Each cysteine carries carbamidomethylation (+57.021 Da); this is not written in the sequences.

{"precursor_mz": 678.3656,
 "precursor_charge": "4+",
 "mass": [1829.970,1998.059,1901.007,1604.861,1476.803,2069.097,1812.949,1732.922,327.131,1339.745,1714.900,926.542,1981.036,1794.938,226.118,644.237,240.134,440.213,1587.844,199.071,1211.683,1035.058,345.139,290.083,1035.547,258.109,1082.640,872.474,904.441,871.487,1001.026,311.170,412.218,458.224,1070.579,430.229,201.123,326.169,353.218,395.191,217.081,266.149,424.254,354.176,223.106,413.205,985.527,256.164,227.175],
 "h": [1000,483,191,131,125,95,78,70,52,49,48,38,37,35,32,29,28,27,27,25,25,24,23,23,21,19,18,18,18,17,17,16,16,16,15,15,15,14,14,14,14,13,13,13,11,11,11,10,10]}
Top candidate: GAESILAAPAPQQHQERPGAVAIGSVR - secure, 99%
Modifications: none
Molecular formula: C116H192N38O37
Precursor mass error: +0.8 ppm
Explained intensity: 91%
Cleavages seen: 15 of 26
Measured neutral mass: 2709.433 Da
Order not shown by the fragments: G1-E3, P18-R27
Identified fragments:
internal ES-H2O	199.071
internal SI	201.123
internal ES	217.081
internal PQ	226.118
internal IL	227.175
internal AAP	240.134
internal LAA	256.164
b_3+	258.109
internal PAP	266.149
internal AAPA	311.170
b_4-H2O+	327.131
b_4+	345.139
internal LAAP	353.218
internal PQQ	354.176
a_5+	430.229
b_5-H2O+	440.213
b_5+	458.224
y_10+	926.542
y_20++	1035.058
y_21++	1070.579
y_11+	1082.640
y_12+	1211.683
y_13+	1339.745
y_14+	1476.803
y_15-NH3+	1587.844
y_15+	1604.861
y_16-H2O+	1714.900
y_16+	1732.922
y_17-NH3+	1812.949
y_17+	1829.970
y_18+	1901.007
y_19-NH3+	1981.036
y_19+	1998.059
y_20+	2069.097

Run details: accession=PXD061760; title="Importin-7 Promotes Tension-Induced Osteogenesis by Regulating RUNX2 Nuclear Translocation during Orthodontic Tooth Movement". Species: Rattus norvegicus. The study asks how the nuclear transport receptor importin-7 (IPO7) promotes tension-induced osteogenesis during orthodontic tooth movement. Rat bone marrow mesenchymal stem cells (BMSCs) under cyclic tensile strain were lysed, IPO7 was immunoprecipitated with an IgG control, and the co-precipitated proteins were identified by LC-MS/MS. Recorded for this sample: material: bone marrow mesenchymal stem cells (lysate); pull-down: IgG control; extract: immunoprecipitate. Protease: trypsin. Mass spectrometer: Q Exactive. Where isotope peaks gave a fragment's charge, it was converted to its singly charged m/z.